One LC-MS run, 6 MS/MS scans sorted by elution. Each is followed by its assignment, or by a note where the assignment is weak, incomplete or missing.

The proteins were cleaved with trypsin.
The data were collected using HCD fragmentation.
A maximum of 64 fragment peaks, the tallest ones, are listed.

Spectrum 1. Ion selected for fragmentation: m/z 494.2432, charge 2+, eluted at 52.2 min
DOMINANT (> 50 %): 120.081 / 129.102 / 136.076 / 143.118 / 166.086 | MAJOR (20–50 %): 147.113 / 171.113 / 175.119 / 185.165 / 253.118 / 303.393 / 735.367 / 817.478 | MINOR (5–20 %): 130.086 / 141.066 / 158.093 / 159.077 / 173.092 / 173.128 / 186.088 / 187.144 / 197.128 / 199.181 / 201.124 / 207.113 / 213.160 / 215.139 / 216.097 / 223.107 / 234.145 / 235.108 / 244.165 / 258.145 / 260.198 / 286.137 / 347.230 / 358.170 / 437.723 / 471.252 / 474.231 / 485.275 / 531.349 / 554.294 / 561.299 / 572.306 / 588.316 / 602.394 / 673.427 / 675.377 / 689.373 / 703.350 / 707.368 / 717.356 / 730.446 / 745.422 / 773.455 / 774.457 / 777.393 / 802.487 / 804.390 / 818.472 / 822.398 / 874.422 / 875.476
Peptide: KLGDASYSF (confident, 98%)
Mass error: +0.9 ppm
Bond coverage: 4 of 8
Cleavage: one end was not made by the enzyme
Order taken from the database: K1-A5
Identified fragments: {"F immonium": 120.081, "y1": 166.086, "Y immonium": 136.076, "y2": 253.118, "b7": 735.367, "b6": 572.306, "y2-H2O": 235.108, "b8": 822.398, "a7": 707.368, "b7-H2O": 717.356, "b6-H2O": 554.294, "b5": 485.275, "b8-H2O": 804.390}

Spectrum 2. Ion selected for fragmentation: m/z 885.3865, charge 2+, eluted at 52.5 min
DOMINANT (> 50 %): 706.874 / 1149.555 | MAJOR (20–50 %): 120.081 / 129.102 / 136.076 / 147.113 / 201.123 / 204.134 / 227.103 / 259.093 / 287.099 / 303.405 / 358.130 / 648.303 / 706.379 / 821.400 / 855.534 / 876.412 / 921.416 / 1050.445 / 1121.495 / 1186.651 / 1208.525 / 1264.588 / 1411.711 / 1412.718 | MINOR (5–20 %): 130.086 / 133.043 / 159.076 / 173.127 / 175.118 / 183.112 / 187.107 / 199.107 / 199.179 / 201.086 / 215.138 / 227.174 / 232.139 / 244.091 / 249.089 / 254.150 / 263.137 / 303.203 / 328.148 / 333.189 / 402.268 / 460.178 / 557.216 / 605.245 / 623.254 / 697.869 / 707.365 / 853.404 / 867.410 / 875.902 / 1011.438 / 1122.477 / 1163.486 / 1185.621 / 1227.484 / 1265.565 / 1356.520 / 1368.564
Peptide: ISAEC[+57.0215]SAEC[+57.0215]LGEEWK as its M+1 isotope (confident, 99%)
Bond coverage: 9 of 14
Protein's organism: Stylophora pistillata
Order taken from the database: I1-S2, A3-E4, C9-L10, G11-E13
Identified fragments: {"y1-H2O": 129.102, "y5": 648.303, "y10": 1208.525, "y1": 147.113, "y7": 921.416, "b2": 201.123, "y9": 1121.495, "y8": 1050.445, "y11": 1368.564, "b3-H2O": 254.150, "y2": 333.189, "b2-H2O": 183.112, "a2": 173.127, "y1-NH3": 130.086, "C(cam) immonium": 133.043}

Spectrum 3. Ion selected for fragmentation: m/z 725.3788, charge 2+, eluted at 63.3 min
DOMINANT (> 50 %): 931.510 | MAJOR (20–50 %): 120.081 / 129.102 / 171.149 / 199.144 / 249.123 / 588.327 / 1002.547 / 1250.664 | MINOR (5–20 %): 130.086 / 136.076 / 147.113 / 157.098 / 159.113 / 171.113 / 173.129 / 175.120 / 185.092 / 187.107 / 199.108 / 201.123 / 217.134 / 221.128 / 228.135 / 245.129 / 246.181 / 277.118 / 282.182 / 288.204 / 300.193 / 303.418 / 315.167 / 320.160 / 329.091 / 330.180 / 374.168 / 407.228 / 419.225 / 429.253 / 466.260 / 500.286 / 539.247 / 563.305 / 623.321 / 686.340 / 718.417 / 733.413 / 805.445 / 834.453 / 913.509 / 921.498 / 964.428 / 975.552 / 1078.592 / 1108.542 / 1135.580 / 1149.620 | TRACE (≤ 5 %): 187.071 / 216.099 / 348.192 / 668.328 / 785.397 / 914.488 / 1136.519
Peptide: ADSPPTFVNLPYK as its M+1 isotope (probable, 90%)
Bond coverage: 5 of 12
Protein's organism: Stylophora pistillata
Order taken from the database: A1-D2, P5-L10, P11-Y12
Identified fragments: {"y1-H2O": 129.102, "y10++": 588.327, "F immonium": 120.081, "y9": 1078.592, "y1": 147.113, "Y immonium": 136.076, "y1-NH3": 130.086, "y3": 407.228, "b2": 187.071}

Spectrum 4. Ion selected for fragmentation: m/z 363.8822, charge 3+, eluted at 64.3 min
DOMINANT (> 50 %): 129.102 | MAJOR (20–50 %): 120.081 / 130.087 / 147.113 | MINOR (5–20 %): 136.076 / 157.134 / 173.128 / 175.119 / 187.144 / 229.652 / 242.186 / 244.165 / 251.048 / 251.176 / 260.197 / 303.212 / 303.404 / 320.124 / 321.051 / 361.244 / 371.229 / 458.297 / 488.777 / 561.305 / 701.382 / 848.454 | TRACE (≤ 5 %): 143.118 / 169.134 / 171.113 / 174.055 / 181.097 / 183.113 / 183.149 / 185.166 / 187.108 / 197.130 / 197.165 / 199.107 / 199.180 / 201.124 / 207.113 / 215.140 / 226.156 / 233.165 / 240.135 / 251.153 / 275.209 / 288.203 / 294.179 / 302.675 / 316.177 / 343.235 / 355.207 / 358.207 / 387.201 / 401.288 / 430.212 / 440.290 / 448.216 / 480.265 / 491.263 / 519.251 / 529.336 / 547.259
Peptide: IKFGDAPTLK (confident, 99%)
Mass error: +1.6 ppm
Bond coverage: 8 of 9
Cleavage: one end was not made by the enzyme
Order taken from the database: G4-D5
Identified fragments: {"y1-H2O": 129.102, "F immonium": 120.081, "y1": 147.113, "y1-NH3": 130.087, "y4": 458.297, "y4++": 229.652, "y2": 260.197, "y3": 361.244, "int. TL-CO": 187.144, "b2": 242.186, "y8": 848.454, "y7": 701.382, "y9++": 488.777, "int. FGD": 320.124, "b5": 561.305, "int. PT-H2O": 181.097, "y5": 529.336, "int. KFGD": 448.216, "y4-H2O": 440.290, "int. PT": 199.107, "int. TL": 215.140, "int. PT-CO": 171.113, "y3-H2O": 343.235, "int. TL-H2O": 197.130, "y9-NH3++": 480.265, "precursor-NH3+++": 358.207}

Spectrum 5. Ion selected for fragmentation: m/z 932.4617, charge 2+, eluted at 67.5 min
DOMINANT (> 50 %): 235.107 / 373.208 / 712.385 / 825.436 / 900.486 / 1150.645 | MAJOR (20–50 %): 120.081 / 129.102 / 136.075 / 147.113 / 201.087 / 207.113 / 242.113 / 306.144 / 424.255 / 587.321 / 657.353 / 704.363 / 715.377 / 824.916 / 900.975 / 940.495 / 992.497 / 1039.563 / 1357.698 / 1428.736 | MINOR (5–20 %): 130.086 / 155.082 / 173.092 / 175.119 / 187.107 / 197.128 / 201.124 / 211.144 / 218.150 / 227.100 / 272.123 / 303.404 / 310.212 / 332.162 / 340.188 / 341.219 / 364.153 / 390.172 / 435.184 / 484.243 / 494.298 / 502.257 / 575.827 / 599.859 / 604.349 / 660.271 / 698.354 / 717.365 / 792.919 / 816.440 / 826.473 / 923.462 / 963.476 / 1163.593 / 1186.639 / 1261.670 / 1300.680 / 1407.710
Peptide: AYAEAGNFVDLPLEPEK as its M+1 isotope (confident, 99%)
Bond coverage: 11 of 16
Order taken from the database: A1-Y2, D10-L11, P12-E14, P15-E16
Identified fragments: {"y3": 373.208, "y6": 712.385, "b2": 235.107, "y8": 940.495, "a2": 207.113, "y1-H2O": 129.102, "Y immonium": 136.075, "y1": 147.113, "int. AE": 201.087, "y9": 1039.563, "y12": 1357.698, "b3": 306.144, "F immonium": 120.081, "y13": 1428.736, "int. AEA": 272.123, "y10": 1186.639, "b4": 435.184, "int. EP": 227.100, "y4-H2O": 484.243, "int. PLE": 340.188, "y1-NH3": 130.086, "y11": 1300.680, "int. YAE": 364.153, "int. LP": 211.144, "int. AE-CO": 173.092}

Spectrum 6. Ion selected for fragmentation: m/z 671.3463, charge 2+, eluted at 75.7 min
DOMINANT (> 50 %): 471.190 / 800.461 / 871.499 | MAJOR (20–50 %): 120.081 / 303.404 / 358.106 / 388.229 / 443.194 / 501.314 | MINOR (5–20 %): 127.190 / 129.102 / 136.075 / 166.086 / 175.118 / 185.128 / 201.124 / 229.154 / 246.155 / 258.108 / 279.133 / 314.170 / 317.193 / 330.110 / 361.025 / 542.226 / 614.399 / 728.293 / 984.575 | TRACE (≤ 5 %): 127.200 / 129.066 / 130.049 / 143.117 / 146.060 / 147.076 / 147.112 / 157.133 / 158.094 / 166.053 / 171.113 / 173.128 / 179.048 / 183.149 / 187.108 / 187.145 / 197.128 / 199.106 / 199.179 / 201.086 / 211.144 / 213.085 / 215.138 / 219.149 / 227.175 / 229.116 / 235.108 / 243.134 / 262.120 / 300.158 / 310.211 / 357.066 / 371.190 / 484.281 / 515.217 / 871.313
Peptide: C[+39.9949]DVIAEGIIAAAR (likely, 70%); or none of these (unlikely, 30%)
Identified fragments: {"y9": 871.499, "b4": 471.190, "y8": 800.461, "b3": 358.106, "y5": 501.314, "a4": 443.194, "y4": 388.229, "b5": 542.226, "y1": 175.118, "y3": 317.193, "a3": 330.110, "int. IA": 185.128, "b7": 728.293, "y6": 614.399, "int. IAE": 314.170, "y10": 984.575, "int. AEG": 258.108, "y2": 246.155, "int. II": 227.175, "int. IA-CO": 157.133, "int. AE": 201.086, "int. GI": 171.113, "int. GI-CO": 143.117, "int. II-CO": 199.179, "y5-NH3": 484.281, "int. IAEG": 371.190, "y1-NH3": 158.094}